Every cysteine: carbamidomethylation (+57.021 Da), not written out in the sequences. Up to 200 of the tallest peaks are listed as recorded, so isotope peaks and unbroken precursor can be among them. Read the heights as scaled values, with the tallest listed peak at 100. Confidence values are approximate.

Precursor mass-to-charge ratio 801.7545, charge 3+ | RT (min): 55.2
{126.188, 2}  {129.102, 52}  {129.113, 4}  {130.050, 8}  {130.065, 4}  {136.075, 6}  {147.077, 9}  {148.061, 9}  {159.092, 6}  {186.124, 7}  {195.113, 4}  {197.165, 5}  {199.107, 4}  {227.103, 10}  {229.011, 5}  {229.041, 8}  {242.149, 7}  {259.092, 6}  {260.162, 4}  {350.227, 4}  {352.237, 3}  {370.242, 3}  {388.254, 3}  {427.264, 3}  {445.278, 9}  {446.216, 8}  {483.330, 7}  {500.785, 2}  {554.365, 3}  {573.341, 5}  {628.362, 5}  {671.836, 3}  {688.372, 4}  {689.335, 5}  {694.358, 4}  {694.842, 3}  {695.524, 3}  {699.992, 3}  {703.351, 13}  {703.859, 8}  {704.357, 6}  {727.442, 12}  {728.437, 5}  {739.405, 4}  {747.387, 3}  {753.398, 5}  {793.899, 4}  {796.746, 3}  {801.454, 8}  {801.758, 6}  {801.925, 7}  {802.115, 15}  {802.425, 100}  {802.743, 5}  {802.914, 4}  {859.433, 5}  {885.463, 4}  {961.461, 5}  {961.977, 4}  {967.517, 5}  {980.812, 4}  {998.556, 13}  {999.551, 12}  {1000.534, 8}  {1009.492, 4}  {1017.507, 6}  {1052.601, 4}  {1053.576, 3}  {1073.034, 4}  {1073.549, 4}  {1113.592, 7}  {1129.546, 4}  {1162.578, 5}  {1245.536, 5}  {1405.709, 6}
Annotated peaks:
m/z 147.08: y1
m/z 260.16: y2
m/z 388.25: y3
m/z 445.28: y4
m/z 573.34: y5
m/z 998.56: y9
m/z 1113.59: y10
m/z 1017.51: y18^2
m/z 370.24: b3
m/z 483.33: b4
m/z 554.37: b5
m/z 885.46: b8
m/z 1162.58: b10
m/z 1405.71: b12
m/z 703.35: b12^2
m/z 859.43: b15^2
m/z 130.05: y1-17
m/z 242.15: y2-18
m/z 427.26: y4-18
m/z 1073.03: y19-17^2
m/z 352.24: b3-18
m/z 739.41: b7-17
m/z 694.36: b12-18^2
m/z 694.84: b12-17^2
m/z 793.90: b14-17^2
m/z 801.76: precursor^3
m/z 136.08: imm Y
m/z 703.86: b12^2 M+1
m/z 704.36: b12^2 M+2
m/z 999.55: y9 M+1
Putative IDs:
1. KLQIASDENYKDPTNLQGKLQ [very high, 99%]
PTMs: none; Monoisotopic mass: 2402.2442 Da; Explained intensity: 32%; Cleavages seen: 13 of 20; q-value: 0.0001; Protein: Spectrin alpha chain, non-erythrocytic 1 (SPTAN1, Q13813); Observed mass: 2402.242 Da

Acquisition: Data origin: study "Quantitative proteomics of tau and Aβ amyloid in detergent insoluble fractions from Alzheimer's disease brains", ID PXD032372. The sample under study is from Homo sapiens. Sample conditions: material: frontal cortex; clinical group: Alzheimer's disease. Protease used: Lys-N. Note that the data were acquired on Orbitrap Eclipse with HCD fragmentation.